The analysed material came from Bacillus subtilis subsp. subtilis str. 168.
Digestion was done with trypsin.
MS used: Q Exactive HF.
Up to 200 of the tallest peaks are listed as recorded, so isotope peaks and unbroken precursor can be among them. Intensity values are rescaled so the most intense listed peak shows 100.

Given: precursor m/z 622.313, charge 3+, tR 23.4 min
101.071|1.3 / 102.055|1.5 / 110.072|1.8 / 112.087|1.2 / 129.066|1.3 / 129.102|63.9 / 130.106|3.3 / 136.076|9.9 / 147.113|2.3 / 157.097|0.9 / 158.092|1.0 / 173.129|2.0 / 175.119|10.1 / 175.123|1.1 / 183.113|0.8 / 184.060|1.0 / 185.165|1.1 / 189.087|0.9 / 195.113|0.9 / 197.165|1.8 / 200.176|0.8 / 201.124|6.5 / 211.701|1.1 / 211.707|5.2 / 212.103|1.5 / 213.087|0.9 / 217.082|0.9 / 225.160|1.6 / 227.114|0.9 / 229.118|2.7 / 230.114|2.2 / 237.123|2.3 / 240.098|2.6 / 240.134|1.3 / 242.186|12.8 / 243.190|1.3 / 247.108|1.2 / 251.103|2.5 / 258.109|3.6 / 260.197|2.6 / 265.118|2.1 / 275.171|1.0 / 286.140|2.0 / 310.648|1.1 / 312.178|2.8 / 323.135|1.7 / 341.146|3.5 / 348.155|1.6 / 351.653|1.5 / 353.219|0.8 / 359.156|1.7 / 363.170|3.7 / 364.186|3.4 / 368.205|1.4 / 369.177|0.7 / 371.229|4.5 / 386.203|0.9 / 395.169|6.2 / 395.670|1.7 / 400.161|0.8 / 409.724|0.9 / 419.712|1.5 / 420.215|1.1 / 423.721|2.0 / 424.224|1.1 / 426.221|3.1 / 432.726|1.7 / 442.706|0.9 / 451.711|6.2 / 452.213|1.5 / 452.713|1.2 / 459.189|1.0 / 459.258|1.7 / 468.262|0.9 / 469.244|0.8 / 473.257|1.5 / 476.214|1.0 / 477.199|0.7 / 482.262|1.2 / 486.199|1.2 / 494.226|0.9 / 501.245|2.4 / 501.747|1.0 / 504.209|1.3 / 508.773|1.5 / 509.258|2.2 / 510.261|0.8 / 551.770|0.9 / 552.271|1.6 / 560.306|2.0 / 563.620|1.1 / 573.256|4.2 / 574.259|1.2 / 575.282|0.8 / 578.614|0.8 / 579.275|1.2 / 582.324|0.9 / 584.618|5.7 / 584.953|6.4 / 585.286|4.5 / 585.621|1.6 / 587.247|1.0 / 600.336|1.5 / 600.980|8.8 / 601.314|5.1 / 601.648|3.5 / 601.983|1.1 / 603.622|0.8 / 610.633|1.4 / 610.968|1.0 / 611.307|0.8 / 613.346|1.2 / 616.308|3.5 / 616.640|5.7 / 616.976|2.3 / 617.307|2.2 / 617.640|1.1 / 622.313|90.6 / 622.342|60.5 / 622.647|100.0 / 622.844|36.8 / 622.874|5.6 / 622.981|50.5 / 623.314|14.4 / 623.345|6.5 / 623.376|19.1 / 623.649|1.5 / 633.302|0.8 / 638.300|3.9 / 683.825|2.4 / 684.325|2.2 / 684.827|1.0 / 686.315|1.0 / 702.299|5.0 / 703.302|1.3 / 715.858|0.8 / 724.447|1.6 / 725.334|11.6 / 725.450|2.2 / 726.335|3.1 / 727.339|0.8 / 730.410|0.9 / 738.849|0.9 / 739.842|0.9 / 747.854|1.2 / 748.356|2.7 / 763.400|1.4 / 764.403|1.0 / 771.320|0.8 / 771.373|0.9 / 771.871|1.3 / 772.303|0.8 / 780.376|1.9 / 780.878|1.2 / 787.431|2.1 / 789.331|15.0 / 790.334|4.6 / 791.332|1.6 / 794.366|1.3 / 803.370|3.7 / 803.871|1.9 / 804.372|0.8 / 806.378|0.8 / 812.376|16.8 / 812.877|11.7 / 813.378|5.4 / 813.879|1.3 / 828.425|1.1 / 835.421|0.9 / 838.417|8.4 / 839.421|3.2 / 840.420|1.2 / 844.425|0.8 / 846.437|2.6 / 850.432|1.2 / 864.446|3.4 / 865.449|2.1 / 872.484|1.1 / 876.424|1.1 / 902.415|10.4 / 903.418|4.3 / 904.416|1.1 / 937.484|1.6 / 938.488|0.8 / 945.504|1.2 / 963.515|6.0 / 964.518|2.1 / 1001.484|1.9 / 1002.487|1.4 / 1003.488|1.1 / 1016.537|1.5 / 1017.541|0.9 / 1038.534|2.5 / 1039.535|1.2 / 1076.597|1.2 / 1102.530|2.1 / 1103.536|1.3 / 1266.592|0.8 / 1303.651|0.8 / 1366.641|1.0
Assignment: LKEQTYTVLSEM[Oxidation]NHR, 0.99
PTMs: oxidation on M12
Elemental formula: C79H129N23O27S
Calculated mass: 1863.9149 Da
Intensity explained: 69%
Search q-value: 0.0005
Protein: Putative transport protein YubA (yubA, O32086)
Residues: 215-229
Organism: Bacillus subtilis
Explained peaks:
  101.071 imm Q
  102.055 imm E
  110.072 imm H
  112.087 imm R-NH3
  136.076 imm Y
  158.092 y_1-NH3
  173.129 internal TV-CO
  175.119 y_1
  183.113 internal TV-H2O
  189.087 internal SE-CO
  201.124 internal TV
  212.103 internal QT-H2O
  217.082 internal SE
  225.160 b_2-NH3
  230.114 internal QT
  237.123 internal TY-CO
  240.098 internal EQ-H2O
  242.186 b_2
  243.190 b_2 13C
  247.108 internal TY-H2O
  258.109 internal EQ
  265.118 internal TY
  312.178 y_2
  341.146 internal EQT-H2O
  351.653 y_5++
  353.219 b_3-H2O
  359.156 internal EQT
  363.170 y_6-CH4SO++
  364.186 internal YTV
  371.229 b_3
  386.203 internal KEQ
  395.169 y_6++
  395.670 y_6++ 13C
  419.712 y_7-CH4SO++
  420.215 y_7-CH4SO++ 13C
  423.721 b_7-H2O++
  424.224 b_7-H2O++ 13C
  426.221 y_3
  432.726 b_7++
  442.706 y_7-H2O++
  451.711 y_7++
  452.213 y_7++ 13C
  452.713 y_7++ 13C2
  469.244 y_8-CH4SO++
  473.257 b_8-H2O++
  477.199 internal LSEM[Oxidation]
  482.262 b_8++
  494.226 internal QTYT
  501.245 y_8++
  501.747 y_8++ 13C
  509.258 y_4-CH4SO
  510.261 y_4-CH4SO 13C
  551.770 y_9++
  573.256 y_4
  574.259 y_4 13C
  582.324 b_10++
  584.618 y_14+++
  584.953 y_14+++ 13C
  585.286 y_14+++ 13C2
  585.621 y_14+++ 13C3
  600.336 b_5
  600.980 parent-CH4SO+++
  601.314 parent-CH4SO+++ 13C
  601.648 parent-CH4SO+++ 13C2
  601.983 parent-CH4SO+++ 13C3
  616.308 parent-H2O+++
  616.640 parent-NH3+++
  616.976 parent-NH3+++ 13C
  617.307 parent-NH3+++ 13C2
  617.640 parent-NH3+++ 13C3
  622.313 parent+++
  622.647 parent+++ 13C
  622.981 parent+++ 13C2
  623.314 parent+++ 13C3
  633.302 y_10++
  638.300 y_5-CH4SO
  683.825 y_11++
  684.325 y_11++ 13C
  684.827 y_11++ 13C2
  702.299 y_5
  703.302 y_5 13C
  715.858 y_12-CH4SO++
  725.334 y_6-CH4SO
  726.335 y_6-CH4SO 13C
  727.339 y_6-CH4SO 13C2
  738.849 y_12-H2O++
  747.854 y_12++
  763.400 b_6
  764.403 b_6 13C
  771.320 y_6-H2O
  772.303 y_6-NH3
  780.376 y_13-CH4SO++
  780.878 y_13-CH4SO++ 13C
  789.331 y_6
  790.334 y_6 13C
  791.332 y_6 13C2
  803.370 y_13-H2O++
  803.871 y_13-H2O++ 13C
  804.372 y_13-H2O++ 13C2
  812.376 y_13++
  812.877 y_13++ 13C
  813.378 y_13++ 13C2
  813.879 y_13++ 13C3
  838.417 y_7-CH4SO
  839.421 y_7-CH4SO 13C
  840.420 y_7-CH4SO 13C2
  844.425 y_14-CH4SO++
  846.437 b_7-H2O
  864.446 b_7
  865.449 b_7 13C
  876.424 y_14++
  902.415 y_7
  903.418 y_7 13C
  904.416 y_7 13C2
  937.484 y_8-CH4SO
  938.488 y_8-CH4SO 13C
  945.504 b_8-H2O
  963.515 b_8
  964.518 b_8 13C
  1001.484 y_8
  1002.487 y_8 13C
  1003.488 y_8 13C2
  1038.534 y_9-CH4SO
  1039.535 y_9-CH4SO 13C
  1076.597 b_9
  1102.530 y_9
  1103.536 y_9 13C
  1366.641 y_11